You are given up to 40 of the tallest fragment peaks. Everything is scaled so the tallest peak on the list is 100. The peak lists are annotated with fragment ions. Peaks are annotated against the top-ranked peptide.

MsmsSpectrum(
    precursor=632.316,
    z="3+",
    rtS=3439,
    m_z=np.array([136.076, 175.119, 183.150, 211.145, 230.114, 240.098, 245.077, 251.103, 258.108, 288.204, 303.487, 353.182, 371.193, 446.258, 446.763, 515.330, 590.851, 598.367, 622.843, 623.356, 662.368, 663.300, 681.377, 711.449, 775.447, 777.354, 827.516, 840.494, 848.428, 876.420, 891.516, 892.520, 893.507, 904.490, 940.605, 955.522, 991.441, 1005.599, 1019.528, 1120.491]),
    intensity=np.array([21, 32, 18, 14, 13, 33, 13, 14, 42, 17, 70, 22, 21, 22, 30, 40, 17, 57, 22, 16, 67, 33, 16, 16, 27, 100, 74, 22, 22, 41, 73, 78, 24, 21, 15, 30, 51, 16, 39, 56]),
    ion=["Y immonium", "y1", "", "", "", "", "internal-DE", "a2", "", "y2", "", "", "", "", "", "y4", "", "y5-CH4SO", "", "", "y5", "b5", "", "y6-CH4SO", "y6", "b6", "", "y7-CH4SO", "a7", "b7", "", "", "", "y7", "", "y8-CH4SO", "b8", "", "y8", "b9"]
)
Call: DYRVENVDEIM[Oxidation]NLLR
Certainty: 99%
Alternative assignments: none
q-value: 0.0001

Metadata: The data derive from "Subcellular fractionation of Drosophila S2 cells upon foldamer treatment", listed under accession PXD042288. Sample origin: Drosophila melanogaster. Conditions of this sample: material: cultured cells; medium: Schneider's Drosophila medium; time: 48 h. The protease used was trypsin. MS2 spectra: HCD, acquired on Q Exactive HF.